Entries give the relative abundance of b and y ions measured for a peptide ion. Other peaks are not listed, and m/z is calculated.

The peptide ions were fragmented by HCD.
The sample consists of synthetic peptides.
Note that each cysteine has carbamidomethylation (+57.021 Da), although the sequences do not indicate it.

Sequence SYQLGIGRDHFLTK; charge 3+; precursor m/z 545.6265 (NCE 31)
* 147.113	1215 = y1
* 248.160	3208 = y2
* 251.103	3506 = b2
* 323.190	56 = y5^2
* 361.245	1235 = y3
* 379.161	2057 = b3
* 458.754	67 = y7^2
* 487.264	1144 = y8^2
* 492.245	246 = b4
* 495.754	53 = b9^2
* 508.313	580 = y4
* 543.806	750 = y9^2
* 549.267	106 = b5
* 564.283	242 = b10^2
* 572.317	8101 = y10^2
* 628.859	9351 = y11^2
* 637.817	124 = b11^2
* 645.372	925 = y5
* 662.351	64 = b6
* 692.888	10000 = y12^2
* 694.359	95 = b12^2
* 760.399	108 = y6
* 774.420	583 = y13^2
* 973.521	211 = y8
* 990.500	61 = b9
* 1086.605	45 = y9
* 1143.627	398 = y10
* 1256.711	112 = y11

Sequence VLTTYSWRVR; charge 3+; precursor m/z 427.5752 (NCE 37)
* 175.119	5762 = y1
* 213.160	2200 = b2
* 274.187	1824 = y2
* 308.688	673 = y4^2
* 352.204	1122 = y5^2
* 430.288	491 = y3
* 433.735	3081 = y6^2
* 484.259	4331 = y7^2
* 504.269	611 = b8^2
* 534.783	10000 = y8^2
* 591.325	3047 = y9^2
* 616.368	654 = y4
* 703.400	2257 = y5
* 851.430	385 = b7
* 866.463	2505 = y6
* 967.511	648 = y7
* 1068.558	257 = y8

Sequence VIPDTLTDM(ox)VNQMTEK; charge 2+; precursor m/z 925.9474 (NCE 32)
* 147.113	4553 = y1
* 213.160	3967 = b2
* 276.155	3071 = y2
* 377.203	5942 = y3
* 508.244	4722 = y4
* 526.287	1238 = b5
* 636.302	2363 = y5
* 750.345	7285 = y6
* 819.871	9019 = y14^2
* 849.413	3743 = y7
* 996.449	3718 = y8
* 1111.476	5244 = y9
* 1212.524	10000 = y10
* 1325.608	3303 = y11
* 1426.655	1486 = y12
* 1541.682	1133 = y13
* 1575.739	2494 = b14
* 1638.735	2039 = y14

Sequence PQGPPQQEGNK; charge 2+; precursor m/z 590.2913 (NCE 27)
* 147.113	535 = y1
* 226.119	5854 = b2
* 283.140	2729 = b3
* 449.225	508 = y8^2
* 541.765	1655 = y10^2
* 800.390	638 = y7
* 862.405	638 = b8
* 897.442	2947 = y8
* 954.464	10000 = y9
* 1033.470	520 = b10

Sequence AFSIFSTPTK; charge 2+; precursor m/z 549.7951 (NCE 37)
* 147.113	1182 = y1
* 219.113	3364 = b2
* 248.160	1233 = y2
* 306.145	1606 = b3
* 340.684	37 = y6^2
* 345.213	10000 = y3
* 419.229	30 = b4
* 446.261	1719 = y4
* 533.293	1995 = y5
* 680.361	5342 = y6
* 793.445	1271 = y7
* 880.477	3496 = y8
* 1027.546	97 = y9

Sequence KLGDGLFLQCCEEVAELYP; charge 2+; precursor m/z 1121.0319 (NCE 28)
* 116.071	2832 = y1
* 279.134	9414 = y2
* 392.218	961 = y3
* 414.235	904 = b4
* 584.340	4890 = b6
* 711.331	1953 = b12^2
* 731.409	3137 = b7
* 775.853	8330 = b13^2
* 825.387	6680 = b14^2
* 844.493	5854 = b8
* 860.905	7441 = b15^2
* 925.427	10000 = b16^2
* 972.551	3545 = b9
* 981.969	1722 = b17^2
* 1132.582	1320 = b10

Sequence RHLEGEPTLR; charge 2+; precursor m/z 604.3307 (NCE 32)
* 175.119	6895 = y1
* 288.203	283 = y2
* 294.167	579 = b2
* 361.683	564 = b6^2
* 389.251	258 = y3
* 407.251	414 = b3
* 410.209	955 = b7^2
* 460.733	682 = b8^2
* 486.303	10000 = y4
* 517.275	310 = b9^2
* 526.280	3267 = y9^2
* 536.294	2839 = b4
* 593.315	662 = b5
* 672.367	3975 = y6
* 722.358	9453 = b6
* 801.410	2023 = y7
* 914.494	3103 = y8
* 920.458	1885 = b8
* 1033.542	2484 = b9
* 1051.553	6792 = y9

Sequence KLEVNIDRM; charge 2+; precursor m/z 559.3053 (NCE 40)
* 150.058	132 = y1
* 242.186	979 = b2
* 306.159	5822 = y2
* 371.229	562 = b3
* 421.186	955 = y3
* 470.297	151 = b4
* 534.270	1075 = y4
* 584.340	94 = b5
* 648.313	3850 = y5
* 747.382	5337 = y6
* 812.451	196 = b7
* 876.424	10000 = y7
* 989.508	6871 = y8